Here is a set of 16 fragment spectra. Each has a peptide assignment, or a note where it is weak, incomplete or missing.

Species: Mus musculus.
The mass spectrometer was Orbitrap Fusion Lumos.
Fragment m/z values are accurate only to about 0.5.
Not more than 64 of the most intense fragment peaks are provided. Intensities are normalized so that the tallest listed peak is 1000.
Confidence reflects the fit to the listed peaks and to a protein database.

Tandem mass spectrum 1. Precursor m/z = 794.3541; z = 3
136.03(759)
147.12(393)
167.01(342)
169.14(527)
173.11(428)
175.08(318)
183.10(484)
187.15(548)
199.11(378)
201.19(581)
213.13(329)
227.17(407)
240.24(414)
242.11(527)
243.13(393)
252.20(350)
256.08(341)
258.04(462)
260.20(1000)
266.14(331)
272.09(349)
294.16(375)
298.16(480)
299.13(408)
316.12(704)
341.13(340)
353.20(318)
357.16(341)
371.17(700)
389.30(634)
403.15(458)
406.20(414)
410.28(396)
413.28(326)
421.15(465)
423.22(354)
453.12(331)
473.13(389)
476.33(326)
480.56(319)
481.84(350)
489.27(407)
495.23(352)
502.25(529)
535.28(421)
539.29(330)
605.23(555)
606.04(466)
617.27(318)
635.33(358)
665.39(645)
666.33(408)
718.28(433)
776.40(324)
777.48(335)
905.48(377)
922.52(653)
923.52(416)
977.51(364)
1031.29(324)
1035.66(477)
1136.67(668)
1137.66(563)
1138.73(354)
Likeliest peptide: S(+79.97)MDSSDLSDGAVTLQEYLELK
Assignment confidence: high
Other possibilities: SMDS(+79.97)SDLSDGAVTLQEYLELK [very low]
The fragments leave the site open.
Error: +0.5 ppm
Matched intensity: 32%
Matched peaks, assuming the first:
- immonium Y, 136.03
- y1, 147.12
- y2, 260.20
- b3-H3PO4, 316.12
- y3, 389.30
- b4-H3PO4, 403.15
- y4, 502.25
- b6-H3PO4, 605.23
- y5, 665.39
- b7-H3PO4, 718.28
- y7, 922.52
- y7 13C, 923.52
- y8, 1035.66
- y9, 1136.67
- y9 13C, 1137.66

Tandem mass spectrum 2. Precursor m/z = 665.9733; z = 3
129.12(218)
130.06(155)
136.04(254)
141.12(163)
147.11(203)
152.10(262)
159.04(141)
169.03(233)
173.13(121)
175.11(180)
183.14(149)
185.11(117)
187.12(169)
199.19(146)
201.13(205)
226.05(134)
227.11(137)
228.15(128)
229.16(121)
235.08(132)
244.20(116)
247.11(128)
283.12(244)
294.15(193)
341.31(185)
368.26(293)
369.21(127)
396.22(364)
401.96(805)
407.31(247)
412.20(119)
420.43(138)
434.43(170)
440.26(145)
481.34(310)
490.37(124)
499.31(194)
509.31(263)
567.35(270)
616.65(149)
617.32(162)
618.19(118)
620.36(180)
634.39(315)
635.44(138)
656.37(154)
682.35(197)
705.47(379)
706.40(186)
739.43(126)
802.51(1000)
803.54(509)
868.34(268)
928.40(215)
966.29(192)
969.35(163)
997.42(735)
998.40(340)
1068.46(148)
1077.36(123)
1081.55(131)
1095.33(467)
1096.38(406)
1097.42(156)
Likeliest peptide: S(+79.97)PDREDGEEVPAGGILFK
Assignment confidence: very high
Error: -0.3 ppm
Matched intensity: 49%
Matched peaks:
- y1-H2O, 129.12
- y1, 147.11
- y2, 294.15
- y8²⁺, 401.96
- y3, 407.31
- b9-H3PO4²⁺, 499.31
- b5-H3PO4, 567.35
- y6, 634.39
- y6 13C, 635.44
- y7, 705.47
- y7 13C, 706.40
- y8, 802.51
- y8 13C, 803.54
- b8-H3PO4, 868.34
- b8, 966.29
- b9-H3PO4, 997.42
- b9-H3PO4 13C, 998.40
- b9-H2O, 1077.36
- b9, 1095.33
- b9 13C, 1096.38

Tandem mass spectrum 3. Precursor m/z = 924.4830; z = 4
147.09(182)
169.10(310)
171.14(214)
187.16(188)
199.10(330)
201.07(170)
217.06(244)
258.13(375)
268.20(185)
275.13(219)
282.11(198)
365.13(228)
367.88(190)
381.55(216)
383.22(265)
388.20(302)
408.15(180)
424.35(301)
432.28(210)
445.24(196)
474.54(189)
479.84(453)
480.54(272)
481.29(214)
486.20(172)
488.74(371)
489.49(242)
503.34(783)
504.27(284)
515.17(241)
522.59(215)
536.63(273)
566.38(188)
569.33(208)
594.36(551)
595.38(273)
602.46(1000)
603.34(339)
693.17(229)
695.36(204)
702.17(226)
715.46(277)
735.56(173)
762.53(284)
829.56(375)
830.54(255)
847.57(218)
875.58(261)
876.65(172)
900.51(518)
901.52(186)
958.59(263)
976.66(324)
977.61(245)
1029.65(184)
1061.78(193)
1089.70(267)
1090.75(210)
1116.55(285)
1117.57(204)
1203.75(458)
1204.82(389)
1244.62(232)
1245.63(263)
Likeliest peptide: unknown

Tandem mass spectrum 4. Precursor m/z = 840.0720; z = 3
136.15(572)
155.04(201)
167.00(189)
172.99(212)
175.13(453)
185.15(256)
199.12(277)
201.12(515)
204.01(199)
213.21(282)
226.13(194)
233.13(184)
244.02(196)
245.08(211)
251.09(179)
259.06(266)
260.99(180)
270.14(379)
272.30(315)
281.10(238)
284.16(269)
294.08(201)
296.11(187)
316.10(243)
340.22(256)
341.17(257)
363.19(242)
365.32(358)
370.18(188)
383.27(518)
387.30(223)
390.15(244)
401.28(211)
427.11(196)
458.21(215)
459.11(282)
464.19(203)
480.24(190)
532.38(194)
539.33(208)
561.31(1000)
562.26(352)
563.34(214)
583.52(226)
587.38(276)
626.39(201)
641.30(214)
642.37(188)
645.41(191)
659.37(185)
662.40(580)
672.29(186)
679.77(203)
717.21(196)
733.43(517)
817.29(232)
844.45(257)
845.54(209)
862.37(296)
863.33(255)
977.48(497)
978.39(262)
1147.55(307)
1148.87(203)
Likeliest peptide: LSISLPSYESLT(+79.97)GLDEATPTSTR
Assignment confidence: low
Other possibilities: LSISLPS(+79.97)YESLTGLDEATPTSTR [very low]; LSISLPSYES(+79.97)LTGLDEATPTSTR [very low]
The fragments leave the site open.
Matched peaks, assuming the first:
- immonium Y, 136.15
- y1, 175.13
- b2, 201.12
- y3, 363.19
- b4-H2O, 383.27
- b4, 401.28
- y4, 464.19
- y5, 561.31
- y5 13C, 562.26
- y6, 662.40
- y7, 733.43
- y8-H2O or b16-H3PO4²⁺, 844.45
- y8, 862.37
- y9, 977.48
- y9 13C, 978.39
- y11, 1147.55

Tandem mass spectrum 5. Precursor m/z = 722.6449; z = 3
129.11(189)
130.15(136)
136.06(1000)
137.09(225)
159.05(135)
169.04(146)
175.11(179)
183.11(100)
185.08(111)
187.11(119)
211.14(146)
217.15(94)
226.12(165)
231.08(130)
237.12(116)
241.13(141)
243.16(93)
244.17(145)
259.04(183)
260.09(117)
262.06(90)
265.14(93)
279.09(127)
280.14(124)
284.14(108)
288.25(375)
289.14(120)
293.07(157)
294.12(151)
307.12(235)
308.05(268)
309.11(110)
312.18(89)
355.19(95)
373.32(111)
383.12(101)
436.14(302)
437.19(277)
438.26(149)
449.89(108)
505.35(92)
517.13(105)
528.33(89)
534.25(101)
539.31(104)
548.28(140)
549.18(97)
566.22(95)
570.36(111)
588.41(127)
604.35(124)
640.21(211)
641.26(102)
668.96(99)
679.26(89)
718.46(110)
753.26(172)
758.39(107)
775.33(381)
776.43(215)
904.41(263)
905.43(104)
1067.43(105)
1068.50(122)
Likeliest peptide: SPTDWALFT(+79.97)YEGNSNDIR
Assignment confidence: low
Other possibilities: S(+79.97)PTDWALFTYEGNSNDIR [very low]; SPT(+79.97)DWALFTYEGNSNDIR [very low]
The fragments leave the site open.
Matched peaks, assuming the first:
- immonium Y, 136.06
- immonium W, 159.05
- y1, 175.11
- b2, 185.08
- y2, 288.25
- b4-H2O, 383.12
- y4, 517.13
- y9²⁺, 534.25
- y5, 604.35
- b6-H2O, 640.21
- b6-H2O 13C, 641.26
- y6, 718.46
- b7-H2O, 753.26
- y7-NH3, 758.39
- y7, 775.33
- y8, 904.41
- y8 13C, 905.43
- y9, 1067.43

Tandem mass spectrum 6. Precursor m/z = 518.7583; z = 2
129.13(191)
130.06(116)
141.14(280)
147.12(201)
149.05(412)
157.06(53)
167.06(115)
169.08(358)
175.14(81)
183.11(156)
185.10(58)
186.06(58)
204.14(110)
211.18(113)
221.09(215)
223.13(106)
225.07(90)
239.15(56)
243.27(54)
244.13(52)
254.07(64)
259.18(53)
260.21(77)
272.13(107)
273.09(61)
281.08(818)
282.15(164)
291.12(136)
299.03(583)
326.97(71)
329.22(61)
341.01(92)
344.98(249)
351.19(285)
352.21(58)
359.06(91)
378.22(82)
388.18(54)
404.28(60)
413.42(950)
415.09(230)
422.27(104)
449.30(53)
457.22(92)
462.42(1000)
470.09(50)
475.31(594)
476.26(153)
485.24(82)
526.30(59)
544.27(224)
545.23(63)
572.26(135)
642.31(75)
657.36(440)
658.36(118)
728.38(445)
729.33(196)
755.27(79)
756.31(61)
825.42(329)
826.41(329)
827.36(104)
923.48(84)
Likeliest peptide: IPALS(+79.97)PSSGK
Assignment confidence: very high
Error: +1.8 ppm
Matched intensity: 52%
Matched peaks:
- y1-H2O, 129.13
- y1, 147.12
- a2, 183.11
- y2-H2O, 186.06
- y2, 204.14
- b2, 211.18
- a3, 254.07
- b3, 282.15
- y3, 291.12
- y7-H3PO4²⁺, 329.22
- y4, 378.22
- y9-H3PO4²⁺, 413.42
- y5-H2O, 457.22
- y9²⁺, 462.42
- y5, 475.31
- y5 13C, 476.26
- y6-H3PO4 or b5-H2O, 544.27
- y7-H3PO4, 657.36
- y7-H3PO4 13C, 658.36
- y8-H3PO4 or b7-H2O, 728.38
- y7, 755.27
- y9-H3PO4, 825.42
- y8, 826.41
- y8 13C, 827.36
- y9, 923.48

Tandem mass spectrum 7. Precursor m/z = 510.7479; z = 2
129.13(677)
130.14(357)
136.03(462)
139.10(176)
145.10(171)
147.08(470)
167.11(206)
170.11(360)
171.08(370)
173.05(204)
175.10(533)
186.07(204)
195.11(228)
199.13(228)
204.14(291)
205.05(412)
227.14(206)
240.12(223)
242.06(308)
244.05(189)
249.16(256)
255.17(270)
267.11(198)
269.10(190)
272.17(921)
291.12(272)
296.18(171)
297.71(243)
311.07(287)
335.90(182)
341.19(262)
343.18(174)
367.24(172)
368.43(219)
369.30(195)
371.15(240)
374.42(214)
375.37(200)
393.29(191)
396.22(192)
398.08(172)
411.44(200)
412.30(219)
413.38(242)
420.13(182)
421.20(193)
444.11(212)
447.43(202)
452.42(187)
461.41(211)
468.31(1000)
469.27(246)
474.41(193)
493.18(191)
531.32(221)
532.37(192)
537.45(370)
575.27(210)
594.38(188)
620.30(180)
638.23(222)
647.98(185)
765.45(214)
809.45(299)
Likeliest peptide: LGNTS(+79.97)PVPR
Assignment confidence: high
Error: +1.1 ppm
Matched intensity: 26%
Matched peaks:
- b2, 171.08
- y1, 175.10
- y2-NH3, 255.17
- b3-H2O, 267.11
- y2, 272.17
- y3, 371.15
- y4, 468.31
- y4 13C, 469.27
- y5-H3PO4, 537.45
- y8-H3PO4, 809.45

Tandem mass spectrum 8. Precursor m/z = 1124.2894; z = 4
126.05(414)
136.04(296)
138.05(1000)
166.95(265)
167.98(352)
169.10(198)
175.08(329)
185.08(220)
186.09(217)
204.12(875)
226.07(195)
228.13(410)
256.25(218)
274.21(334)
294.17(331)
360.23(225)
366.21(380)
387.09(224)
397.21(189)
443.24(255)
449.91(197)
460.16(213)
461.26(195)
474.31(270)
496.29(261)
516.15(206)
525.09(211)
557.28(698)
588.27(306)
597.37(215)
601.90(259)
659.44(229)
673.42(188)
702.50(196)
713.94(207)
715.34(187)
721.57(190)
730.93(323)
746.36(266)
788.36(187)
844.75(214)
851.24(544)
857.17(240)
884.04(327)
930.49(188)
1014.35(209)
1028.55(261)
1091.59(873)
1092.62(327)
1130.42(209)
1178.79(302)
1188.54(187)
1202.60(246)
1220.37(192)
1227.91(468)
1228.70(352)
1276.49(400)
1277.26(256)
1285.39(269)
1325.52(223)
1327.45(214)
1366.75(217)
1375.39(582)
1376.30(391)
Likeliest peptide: no reliable match

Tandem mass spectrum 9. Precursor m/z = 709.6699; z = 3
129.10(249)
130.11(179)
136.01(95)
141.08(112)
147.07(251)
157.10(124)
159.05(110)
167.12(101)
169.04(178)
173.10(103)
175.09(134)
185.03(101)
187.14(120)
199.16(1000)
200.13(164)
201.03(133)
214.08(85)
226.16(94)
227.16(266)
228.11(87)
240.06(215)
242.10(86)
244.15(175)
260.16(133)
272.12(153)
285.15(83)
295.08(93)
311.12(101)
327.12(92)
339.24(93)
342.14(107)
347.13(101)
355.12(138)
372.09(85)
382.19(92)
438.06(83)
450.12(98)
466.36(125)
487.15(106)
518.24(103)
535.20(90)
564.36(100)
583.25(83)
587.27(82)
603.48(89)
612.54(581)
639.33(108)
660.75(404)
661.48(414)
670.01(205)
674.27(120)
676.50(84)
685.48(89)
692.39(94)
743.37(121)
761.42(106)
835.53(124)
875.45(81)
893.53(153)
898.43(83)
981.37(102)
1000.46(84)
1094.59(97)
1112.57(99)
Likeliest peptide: LIDSSGSASVLTHSSS(+79.97)GNSLK
Assignment confidence: moderate
Other possibilities: LIDSSGSASVLTHS(+79.97)SSGNSLK [very low]; LIDSSGSASVLTHSS(+79.97)SGNSLK [very low]
The fragments leave the site open.
Matched peaks, assuming the first:
- y1-H2O, 129.10
- y1, 147.07
- a2, 199.16
- b2, 227.16
- y2-H2O, 242.10
- y2, 260.16
- b3, 342.14
- y3, 347.13
- y5, 518.24
- y6-H3PO4, 587.27
- y7-H3PO4, 674.27
- y14-H3PO4²⁺ or y6, 685.48
- y8-H3PO4, 761.42
- y18²⁺, 893.53
- y9-H3PO4, 898.43
- y11-H3PO4, 1112.57

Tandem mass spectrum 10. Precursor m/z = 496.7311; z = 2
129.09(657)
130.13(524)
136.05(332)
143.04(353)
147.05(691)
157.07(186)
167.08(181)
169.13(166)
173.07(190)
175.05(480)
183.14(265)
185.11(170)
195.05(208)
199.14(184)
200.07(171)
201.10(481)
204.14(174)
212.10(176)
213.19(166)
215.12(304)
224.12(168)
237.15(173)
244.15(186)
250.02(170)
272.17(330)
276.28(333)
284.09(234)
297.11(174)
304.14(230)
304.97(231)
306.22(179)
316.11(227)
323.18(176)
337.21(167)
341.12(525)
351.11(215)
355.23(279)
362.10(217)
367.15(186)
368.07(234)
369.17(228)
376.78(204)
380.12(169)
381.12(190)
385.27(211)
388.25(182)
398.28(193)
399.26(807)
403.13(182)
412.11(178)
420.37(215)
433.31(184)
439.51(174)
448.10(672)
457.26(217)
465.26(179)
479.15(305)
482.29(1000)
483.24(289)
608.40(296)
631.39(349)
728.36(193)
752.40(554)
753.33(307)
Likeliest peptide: AAGSGS(+79.97)PPLR
Assignment confidence: moderate
Other possibilities: AAGS(+79.97)GSPPLR [very low]
The fragments leave the site open.
Matched peaks, assuming the first:
- b2, 143.04
- y1-H2O, 157.07
- y1, 175.05
- y5-H3PO4²⁺, 276.28
- y3-H2O, 367.15
- y3, 385.27
- prec-H3PO4²⁺, 448.10
- y4-NH3, 465.26
- y4, 482.29
- y4 13C, 483.24
- y8-H3PO4, 752.40
- y8-H3PO4 13C, 753.33

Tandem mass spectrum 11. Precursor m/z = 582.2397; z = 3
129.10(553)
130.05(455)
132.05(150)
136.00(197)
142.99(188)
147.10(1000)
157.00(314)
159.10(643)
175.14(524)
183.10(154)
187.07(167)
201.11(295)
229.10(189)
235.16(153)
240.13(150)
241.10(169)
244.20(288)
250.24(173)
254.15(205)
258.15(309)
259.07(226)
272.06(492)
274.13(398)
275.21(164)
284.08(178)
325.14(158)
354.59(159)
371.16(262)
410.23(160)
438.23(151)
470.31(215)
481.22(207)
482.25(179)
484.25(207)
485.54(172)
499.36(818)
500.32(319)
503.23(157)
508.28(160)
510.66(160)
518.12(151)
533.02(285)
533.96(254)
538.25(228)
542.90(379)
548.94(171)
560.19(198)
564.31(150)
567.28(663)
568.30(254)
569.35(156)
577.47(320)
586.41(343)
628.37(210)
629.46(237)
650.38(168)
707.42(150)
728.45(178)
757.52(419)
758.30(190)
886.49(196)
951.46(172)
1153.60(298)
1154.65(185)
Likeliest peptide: SSDWSS(+79.97)EEEEPVRK
Assignment confidence: high
Other possibilities: SSDWS(+79.97)SEEEEPVRK [very low]
The fragments leave the site open.
Error: -0.9 ppm
Matched intensity: 37%
Matched peaks, assuming the first:
- y1-H2O, 129.10
- y1, 147.10
- immonium W, 159.10
- b2, 175.14
- y4²⁺, 250.24
- b3-H2O, 272.06
- y4, 499.36
- y4 13C, 500.32
- y8²⁺, 508.28
- y9-H3PO4²⁺, 542.90
- y10-H3PO4²⁺, 586.41
- y5, 628.37
- y11²⁺, 728.45
- y6, 757.52
- y7, 886.49

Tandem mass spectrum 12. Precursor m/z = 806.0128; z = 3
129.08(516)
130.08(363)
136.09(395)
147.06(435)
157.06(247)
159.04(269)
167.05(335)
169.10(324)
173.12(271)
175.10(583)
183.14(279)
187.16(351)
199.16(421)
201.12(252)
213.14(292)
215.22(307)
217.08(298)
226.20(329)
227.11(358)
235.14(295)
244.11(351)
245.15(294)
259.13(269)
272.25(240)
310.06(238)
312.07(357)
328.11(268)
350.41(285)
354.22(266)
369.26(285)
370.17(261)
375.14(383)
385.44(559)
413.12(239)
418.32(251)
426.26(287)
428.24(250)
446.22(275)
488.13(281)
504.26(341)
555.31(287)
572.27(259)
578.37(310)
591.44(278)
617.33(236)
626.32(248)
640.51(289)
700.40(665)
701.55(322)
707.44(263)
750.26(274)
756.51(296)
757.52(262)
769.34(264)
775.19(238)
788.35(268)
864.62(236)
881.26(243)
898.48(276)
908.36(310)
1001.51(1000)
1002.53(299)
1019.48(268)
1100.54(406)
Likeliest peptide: unidentified

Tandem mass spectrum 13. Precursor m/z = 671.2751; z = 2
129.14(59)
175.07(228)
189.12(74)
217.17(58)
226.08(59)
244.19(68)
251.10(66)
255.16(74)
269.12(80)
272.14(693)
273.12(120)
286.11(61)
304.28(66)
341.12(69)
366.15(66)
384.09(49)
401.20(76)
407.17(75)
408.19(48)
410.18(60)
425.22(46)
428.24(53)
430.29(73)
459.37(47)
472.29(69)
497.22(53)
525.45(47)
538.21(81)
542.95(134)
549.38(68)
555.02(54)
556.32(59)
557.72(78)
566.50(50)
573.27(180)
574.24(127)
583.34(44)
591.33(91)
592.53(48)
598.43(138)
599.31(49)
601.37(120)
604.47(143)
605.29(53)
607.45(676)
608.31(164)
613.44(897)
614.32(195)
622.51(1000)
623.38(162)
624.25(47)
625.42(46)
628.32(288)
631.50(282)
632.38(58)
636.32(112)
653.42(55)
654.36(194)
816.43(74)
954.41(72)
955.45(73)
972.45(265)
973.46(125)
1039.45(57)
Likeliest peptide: ERDAEQSSS(+79.97)PR
Assignment confidence: high
Error: -0.1 ppm
Matched intensity: 50%
Matched peaks:
- y1, 175.07
- y2-NH3, 255.16
- b2-NH3, 269.12
- y2, 272.14
- b2, 286.11
- y3-H3PO4, 341.12
- b3-NH3, 384.09
- b3, 401.20
- y4-H3PO4, 428.24
- b4, 472.29
- a5, 573.27
- b5-H2O, 583.34
- b5, 601.37
- y5, 613.44
- y5 13C, 614.32
- prec-H3PO4²⁺, 622.51
- b7, 816.43
- b9-H3PO4, 972.45
- b9-H3PO4 13C, 973.46
- y9-NH3, 1039.45

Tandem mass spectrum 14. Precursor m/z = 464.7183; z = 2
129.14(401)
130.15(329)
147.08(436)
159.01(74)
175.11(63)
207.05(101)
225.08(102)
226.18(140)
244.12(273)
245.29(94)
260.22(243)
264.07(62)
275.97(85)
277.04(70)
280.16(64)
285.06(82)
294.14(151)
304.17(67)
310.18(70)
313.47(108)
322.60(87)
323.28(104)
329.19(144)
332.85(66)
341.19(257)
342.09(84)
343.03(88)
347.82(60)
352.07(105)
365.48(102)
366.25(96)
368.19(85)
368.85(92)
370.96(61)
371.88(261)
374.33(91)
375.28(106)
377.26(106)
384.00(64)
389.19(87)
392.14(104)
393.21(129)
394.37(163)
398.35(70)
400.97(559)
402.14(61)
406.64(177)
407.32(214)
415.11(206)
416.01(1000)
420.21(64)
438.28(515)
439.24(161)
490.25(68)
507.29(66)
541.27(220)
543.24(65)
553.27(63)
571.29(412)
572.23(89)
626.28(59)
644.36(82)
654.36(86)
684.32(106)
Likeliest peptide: VSHS(+79.97)PPPK
Assignment confidence: very high
Error: +0.6 ppm
Matched intensity: 41%
Matched peaks:
- y1-H2O, 129.14
- y1, 147.08
- a2, 159.01
- y2-H2O, 226.18
- y2, 244.12
- y3, 341.19
- y6²⁺, 371.88
- b4-H3PO4, 393.21
- prec-H3PO4²⁺, 416.01
- y4-H2O, 420.21
- y4, 438.28
- y4 13C, 439.24
- b5-H3PO4, 490.25
- y5-H3PO4, 507.29
- y6-H3PO4, 644.36
- b7-H3PO4, 684.32

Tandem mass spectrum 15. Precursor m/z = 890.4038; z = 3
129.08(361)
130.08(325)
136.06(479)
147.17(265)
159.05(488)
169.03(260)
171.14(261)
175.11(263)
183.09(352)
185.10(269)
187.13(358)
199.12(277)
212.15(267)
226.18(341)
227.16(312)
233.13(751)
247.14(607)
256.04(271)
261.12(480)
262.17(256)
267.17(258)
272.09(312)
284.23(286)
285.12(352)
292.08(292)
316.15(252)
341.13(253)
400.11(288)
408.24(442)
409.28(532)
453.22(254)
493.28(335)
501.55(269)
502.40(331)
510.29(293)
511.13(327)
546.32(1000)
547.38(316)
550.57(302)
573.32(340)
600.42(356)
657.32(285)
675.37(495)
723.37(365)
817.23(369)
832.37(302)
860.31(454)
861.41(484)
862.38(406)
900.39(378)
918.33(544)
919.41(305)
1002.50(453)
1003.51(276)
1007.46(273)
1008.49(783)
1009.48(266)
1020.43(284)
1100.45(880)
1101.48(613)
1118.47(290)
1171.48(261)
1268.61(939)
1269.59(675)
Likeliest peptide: KYS(+79.97)NEDTLSVALPYFWEHFDK
Assignment confidence: low
Other possibilities: KY(+79.97)SNEDTLSVALPYFWEHFDK [very low]; KYSNEDT(+79.97)LSVALPYFWEHFDK [very low]
The fragments leave the site open.
Matched peaks, assuming the first:
- immonium Y, 136.06
- y1, 147.17
- immonium W, 159.05
- y2, 262.17
- b2, 292.08
- y3, 409.28
- y4, 546.32
- y4 13C, 547.38
- b4, 573.32
- y5-H2O, 657.32
- y5, 675.37
- b6, 817.23
- y6, 861.41
- b7-H2O, 900.39
- b7, 918.33
- b7 13C, 919.41
- y7, 1008.49
- y7 13C, 1009.48
- b9-H3PO4, 1020.43
- b9-H2O, 1100.45
- b9-H2O 13C, 1101.48
- b9, 1118.47
- y8, 1171.48
- y9, 1268.61
- y9 13C, 1269.59

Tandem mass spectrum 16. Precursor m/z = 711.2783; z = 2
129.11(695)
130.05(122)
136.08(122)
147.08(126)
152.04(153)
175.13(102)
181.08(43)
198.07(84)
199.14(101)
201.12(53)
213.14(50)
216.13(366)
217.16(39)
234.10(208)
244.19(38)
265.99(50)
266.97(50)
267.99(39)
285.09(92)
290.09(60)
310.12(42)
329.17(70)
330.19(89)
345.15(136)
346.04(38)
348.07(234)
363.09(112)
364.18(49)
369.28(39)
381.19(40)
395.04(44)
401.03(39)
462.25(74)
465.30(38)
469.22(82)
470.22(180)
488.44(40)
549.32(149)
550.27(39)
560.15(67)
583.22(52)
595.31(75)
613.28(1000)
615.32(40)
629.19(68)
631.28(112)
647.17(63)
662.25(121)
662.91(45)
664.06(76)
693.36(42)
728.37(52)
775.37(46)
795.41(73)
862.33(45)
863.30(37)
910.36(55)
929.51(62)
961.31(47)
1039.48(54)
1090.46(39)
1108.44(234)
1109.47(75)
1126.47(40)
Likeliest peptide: S(+79.97)KSEDMDSVESK
Assignment confidence: low
Other possibilities: SKS(+79.97)EDMDSVESK [low]
The fragments leave the site open.
Matched peaks, assuming the first:
- y1-H2O, 129.11
- y1, 147.08
- b2-H3PO4, 198.07
- y2-H2O, 216.13
- y2, 234.10
- b3-H3PO4, 285.09
- y3-H2O, 345.15
- y3, 363.09
- y4, 462.25
- y5, 549.32
- y5 13C, 550.27
- y6-NH3, 647.17
- prec-H3PO4²⁺, 662.25
- b7-H3PO4, 775.37
- y7, 795.41
- b8-H3PO4, 862.33
- y8, 910.36
- b9-H3PO4, 961.31
- y9, 1039.48
- b10-H3PO4, 1090.46
- y10-H2O, 1108.44
- y10, 1126.47